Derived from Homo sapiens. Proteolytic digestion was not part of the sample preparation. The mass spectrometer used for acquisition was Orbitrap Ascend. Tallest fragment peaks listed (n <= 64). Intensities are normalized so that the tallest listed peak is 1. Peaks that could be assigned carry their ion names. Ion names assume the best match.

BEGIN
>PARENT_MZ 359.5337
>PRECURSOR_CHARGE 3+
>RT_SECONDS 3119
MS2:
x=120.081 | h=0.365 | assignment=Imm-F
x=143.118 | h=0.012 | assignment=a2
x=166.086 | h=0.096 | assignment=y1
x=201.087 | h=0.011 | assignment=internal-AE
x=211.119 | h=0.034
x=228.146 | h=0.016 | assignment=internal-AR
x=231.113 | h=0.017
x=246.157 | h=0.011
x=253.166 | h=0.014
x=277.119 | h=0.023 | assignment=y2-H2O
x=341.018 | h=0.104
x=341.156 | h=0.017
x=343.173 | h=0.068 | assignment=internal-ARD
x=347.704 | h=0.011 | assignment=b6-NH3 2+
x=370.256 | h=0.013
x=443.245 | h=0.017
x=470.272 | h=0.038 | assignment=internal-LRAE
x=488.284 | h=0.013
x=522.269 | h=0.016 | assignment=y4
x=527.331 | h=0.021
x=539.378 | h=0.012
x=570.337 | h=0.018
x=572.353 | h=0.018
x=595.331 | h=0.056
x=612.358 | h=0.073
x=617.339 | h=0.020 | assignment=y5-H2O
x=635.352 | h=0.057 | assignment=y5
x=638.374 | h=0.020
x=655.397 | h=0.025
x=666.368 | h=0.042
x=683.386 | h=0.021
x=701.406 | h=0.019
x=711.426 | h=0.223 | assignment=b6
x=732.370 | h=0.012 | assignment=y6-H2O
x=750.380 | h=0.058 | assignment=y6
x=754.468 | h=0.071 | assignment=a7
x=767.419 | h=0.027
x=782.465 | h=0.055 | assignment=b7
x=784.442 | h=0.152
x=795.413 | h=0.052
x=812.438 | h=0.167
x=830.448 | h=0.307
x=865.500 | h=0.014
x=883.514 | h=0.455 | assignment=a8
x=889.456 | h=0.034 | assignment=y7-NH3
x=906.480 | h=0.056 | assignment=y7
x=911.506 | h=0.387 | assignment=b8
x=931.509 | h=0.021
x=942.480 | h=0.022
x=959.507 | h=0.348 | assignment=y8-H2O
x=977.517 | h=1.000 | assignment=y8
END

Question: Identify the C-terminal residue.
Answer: F (phenylalanine).

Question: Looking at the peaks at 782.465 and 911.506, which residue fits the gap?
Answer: For a gap of 129.041, the match is glutamate (E), with residue mass 129.043.

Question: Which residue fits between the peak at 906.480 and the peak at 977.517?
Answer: Spacing 71.037 -> alanine (A), residue mass 71.037.

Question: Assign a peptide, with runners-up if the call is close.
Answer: VARDLRAEF - 99%

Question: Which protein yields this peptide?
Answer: ADP-ribosylation factor-like protein 6-interacting protein 6 (ARL6IP6, Q8N6S5), residues 51 to 59.

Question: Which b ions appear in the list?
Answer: b6, b7 and b8.